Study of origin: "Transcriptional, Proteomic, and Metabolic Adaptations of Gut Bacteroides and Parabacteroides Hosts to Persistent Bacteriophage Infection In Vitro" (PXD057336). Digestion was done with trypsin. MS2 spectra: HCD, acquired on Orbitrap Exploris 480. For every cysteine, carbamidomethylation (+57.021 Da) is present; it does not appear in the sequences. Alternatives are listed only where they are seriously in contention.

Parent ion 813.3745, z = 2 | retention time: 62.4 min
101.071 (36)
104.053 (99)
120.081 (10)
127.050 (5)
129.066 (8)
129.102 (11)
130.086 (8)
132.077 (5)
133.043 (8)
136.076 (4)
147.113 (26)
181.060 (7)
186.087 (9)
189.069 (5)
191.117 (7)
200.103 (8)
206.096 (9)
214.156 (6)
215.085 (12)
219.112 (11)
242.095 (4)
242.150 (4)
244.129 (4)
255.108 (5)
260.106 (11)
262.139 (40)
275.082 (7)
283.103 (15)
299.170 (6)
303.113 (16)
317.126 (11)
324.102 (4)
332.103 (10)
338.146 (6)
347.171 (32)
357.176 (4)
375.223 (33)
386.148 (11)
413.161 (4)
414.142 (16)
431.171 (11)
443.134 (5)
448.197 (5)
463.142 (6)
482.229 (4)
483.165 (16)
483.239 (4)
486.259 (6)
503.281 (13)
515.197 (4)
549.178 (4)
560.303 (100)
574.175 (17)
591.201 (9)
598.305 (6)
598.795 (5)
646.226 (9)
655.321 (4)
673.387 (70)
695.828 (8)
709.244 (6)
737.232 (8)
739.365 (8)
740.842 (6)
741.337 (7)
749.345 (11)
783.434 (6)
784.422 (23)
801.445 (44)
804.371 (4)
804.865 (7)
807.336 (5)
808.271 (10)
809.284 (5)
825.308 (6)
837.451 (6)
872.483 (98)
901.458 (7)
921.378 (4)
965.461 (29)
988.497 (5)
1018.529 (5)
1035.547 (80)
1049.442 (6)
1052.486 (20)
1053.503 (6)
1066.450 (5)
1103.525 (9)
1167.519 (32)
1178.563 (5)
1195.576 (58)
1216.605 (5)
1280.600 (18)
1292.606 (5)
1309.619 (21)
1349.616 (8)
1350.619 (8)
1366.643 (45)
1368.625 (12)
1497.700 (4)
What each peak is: 147.113 y1 +K, 262.139 y2 +D, 375.223 y3 +L, 503.281 y4 +Q, 560.303 y5 +G, 673.387 y6 +L, 801.445 y7 +Q, 872.483 y8 +A, 1035.547 y9 +Y, 1195.576 y10 +C, 1309.619 y11 +N, 1366.643 y12 +G, 749.345 y13++ +M, 129.066 b2 +GA, 260.106 b3 +M, 317.126 b4 +G, 431.171 b5 +N, 591.201 b6 +C, 825.308 b8 +YA, 1066.450 b10 +QL, 129.102 y1-H2O, 130.086 y1-NH3, 244.129 y2-H2O, 486.259 y4-NH3, 783.434 y7-H2O, 784.422 y7-NH3, 1018.529 y9-NH3, 1349.616 y12-NH3, 242.095 b3-H2O, 413.161 b5-H2O, 414.142 b5-NH3, 574.175 b6-NH3, 737.232 b7-NH3, 808.271 b8-NH3, 101.071 a2, 804.371 p-H2O++, 804.865 p-NH3++, 186.087 int GQ, 189.069 int MG, 200.103 int AQ, 214.156 int QL-CO, 242.150 int QL, 275.082 int NC, 299.170 int QLG, 303.113 int MGN, 324.102 int CY, 332.103 int GNC, 357.176 int QLD, 463.142 int MGNC, 104.053 immonium M, 133.043 immonium C(cam), 136.076 immonium Y, 1350.619 y12-NH3 isotope
Match: GAMGNCYAQLGQLDK (0.99)
Modified residues: only the fixed ones
Elemental formula: C67H108N20O23S2
Calculated monoisotopic mass: 1624.7338 Da
Precursor error: +0.4 ppm
Neutral mass: 1624.734 Da
Stretches of unproven order: G1-A2
Probably co-isolated: FAQIDSPESGIM(ox)TSK/2 at m/z 813.89, with 219.112 b2, 347.171 b3, 482.229 y4, 739.365 y7, 965.461 y9, 1052.486 y10, 1167.519 y11, 1280.600 y12